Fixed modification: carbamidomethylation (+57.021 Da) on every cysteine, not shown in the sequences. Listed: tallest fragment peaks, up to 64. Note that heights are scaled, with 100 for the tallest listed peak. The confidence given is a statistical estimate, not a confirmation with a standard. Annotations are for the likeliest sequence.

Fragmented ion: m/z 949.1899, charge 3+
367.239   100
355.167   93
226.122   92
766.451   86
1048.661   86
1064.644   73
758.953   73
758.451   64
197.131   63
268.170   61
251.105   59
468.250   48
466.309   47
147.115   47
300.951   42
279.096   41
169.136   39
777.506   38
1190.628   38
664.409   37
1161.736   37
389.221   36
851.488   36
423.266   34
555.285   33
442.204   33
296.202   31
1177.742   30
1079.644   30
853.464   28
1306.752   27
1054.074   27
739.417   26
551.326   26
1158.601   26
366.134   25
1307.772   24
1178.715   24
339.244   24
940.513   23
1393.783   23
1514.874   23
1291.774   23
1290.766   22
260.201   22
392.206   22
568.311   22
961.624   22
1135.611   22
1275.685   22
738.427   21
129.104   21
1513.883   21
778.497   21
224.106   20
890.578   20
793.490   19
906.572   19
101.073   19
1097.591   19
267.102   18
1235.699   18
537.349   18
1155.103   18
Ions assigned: y1 147.12 | y3 389.22 | y6 738.43 | y7 853.46 | y9 1079.64 | y10 1178.72 | y11 1235.70 | y13 1393.78 | y20++ 1054.07 | y21++ 1097.59 | y22++ 1155.10 | y23++ 1190.63 | y25++ 1275.69 | b2 197.13 | b3 296.20 | b4 367.24 | b5 466.31 | b6 537.35 | b8 739.42 | b12 1135.61 | y1-H2O 129.10 | y18-NH3++ 940.51 | a2 169.14 | a4 339.24 | int(PVA) 268.17 | immonium Q 101.07
Candidate peptides: {"VPVAVADSPLDAVAM[Oxidation]GTGVLLDHLVNQK": "99%"}
Mods: oxidation on M15
Elemental formula: C125H209N33O40S
Calculated mass: 2844.5055 Da
Error: +14.9 ppm
Explained intensity: 37%
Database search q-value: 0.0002
Protein match: Cell shape-determining protein MreB (mbl, A0A1D2JY36)
Protein positions: 300-327
Measured neutral mass: 2844.548 Da
Residues whose order the peaks leave open: V1-P2, P9-A12, V13-M15, G16-T17, H23-V25, N26-Q27

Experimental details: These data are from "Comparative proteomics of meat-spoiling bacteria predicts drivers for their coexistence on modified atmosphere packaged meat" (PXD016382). Conditions of this sample: material: bacterial cells; medium: meat simulation medium; time: exponential growth phase. Protein cleavage by trypsin. Fragmentation: HCD; instrument: Q Exactive HF-X.